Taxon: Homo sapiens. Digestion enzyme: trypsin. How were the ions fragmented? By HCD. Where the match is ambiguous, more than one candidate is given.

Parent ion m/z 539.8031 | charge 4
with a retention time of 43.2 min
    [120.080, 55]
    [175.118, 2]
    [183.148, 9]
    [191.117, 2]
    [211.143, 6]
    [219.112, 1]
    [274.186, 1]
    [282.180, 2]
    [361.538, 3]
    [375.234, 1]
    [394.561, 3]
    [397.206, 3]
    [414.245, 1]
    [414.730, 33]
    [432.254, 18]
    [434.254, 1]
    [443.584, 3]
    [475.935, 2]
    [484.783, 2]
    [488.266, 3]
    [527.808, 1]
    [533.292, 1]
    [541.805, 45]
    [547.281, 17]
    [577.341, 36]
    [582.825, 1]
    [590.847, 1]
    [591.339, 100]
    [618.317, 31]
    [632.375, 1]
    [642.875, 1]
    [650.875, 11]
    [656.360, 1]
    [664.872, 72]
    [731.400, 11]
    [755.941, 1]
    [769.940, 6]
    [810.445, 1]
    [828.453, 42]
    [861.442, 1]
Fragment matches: y1+ (175.118); y2+ (274.186); y3+ (375.234); y4+ (432.254); y5+ (547.281); y6+ (618.317); y7+ (731.400); y8+ (828.453); y8++ (414.730); y9++ (488.266); b3+ (414.245); b8++ (484.783); b9++ (541.805); b9+++ (361.538); b10++ (591.339); b10+++ (394.561); b11++ (664.872); b11+++ (443.584); b12+++ (475.935); b13++ (769.940); y8-H2O+ (810.445); b9-NH3++ (533.292); b10-NH3++ (582.825); b11-NH3++ (656.360); PL-CO internal (183.148); PL internal (211.143); PLA internal (282.180); PLAD internal (397.206); imm F (120.080)
Sequences that fit:
#1 RKERPTSLNVFPLADGTVR: confident, 99%
Theoretical neutral mass: 2155.1862 Da
Error: -1.3 ppm
Share of listed intensity explained: 89%
Bonds covered: 12 of 18
Source protein: C-Jun-amino-terminal kinase-interacting protein 3 (MAPK8IP3, Q9UPT6)
Location: 201-219
Protein's organism: Homo sapiens
Order taken from the database: R1-E3, R4-L8